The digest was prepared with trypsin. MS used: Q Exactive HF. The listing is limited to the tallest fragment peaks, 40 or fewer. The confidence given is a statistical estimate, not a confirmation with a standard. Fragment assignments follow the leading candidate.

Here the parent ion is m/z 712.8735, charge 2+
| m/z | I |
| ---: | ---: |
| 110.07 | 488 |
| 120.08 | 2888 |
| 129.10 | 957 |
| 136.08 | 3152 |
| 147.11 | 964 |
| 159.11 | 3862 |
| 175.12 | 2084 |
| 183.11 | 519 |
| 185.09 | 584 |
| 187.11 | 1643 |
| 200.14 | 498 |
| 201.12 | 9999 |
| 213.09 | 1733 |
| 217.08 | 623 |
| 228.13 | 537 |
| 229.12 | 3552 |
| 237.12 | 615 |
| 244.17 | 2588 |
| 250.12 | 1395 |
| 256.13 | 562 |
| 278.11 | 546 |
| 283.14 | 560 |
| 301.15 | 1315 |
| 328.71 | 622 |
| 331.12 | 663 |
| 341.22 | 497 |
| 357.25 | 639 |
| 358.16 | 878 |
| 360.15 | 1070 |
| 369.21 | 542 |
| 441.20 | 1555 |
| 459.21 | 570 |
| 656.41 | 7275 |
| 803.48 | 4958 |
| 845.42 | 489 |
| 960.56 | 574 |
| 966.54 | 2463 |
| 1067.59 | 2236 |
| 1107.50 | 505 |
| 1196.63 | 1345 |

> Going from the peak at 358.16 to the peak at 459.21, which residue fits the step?
Gap: 101.05 | Match: threonine (T) | Residue mass: 101.05

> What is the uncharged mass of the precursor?
(m/z − 1.00728) × 2 = 1423.732 Da.

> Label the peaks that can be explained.
175.12 y1, 656.41 y6, 328.71 y6^2, 803.48 y7, 966.54 y8, 1067.59 y9, 1196.63 y10, 229.12 b2, 358.16 b3, 459.21 b4, 441.20 b4-H2O, 201.12 a2, 185.09 int PS, 256.13 int PSA, 369.21 int PSAI, 120.08 immonium F, 136.08 immonium Y

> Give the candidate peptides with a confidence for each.
DIETYFPSAILR [firm, 99%]

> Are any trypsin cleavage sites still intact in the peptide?
None.

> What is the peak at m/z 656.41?
That's y6 at m/z 656.41, in other words the last 6 residues (PSAILR), charge 1+.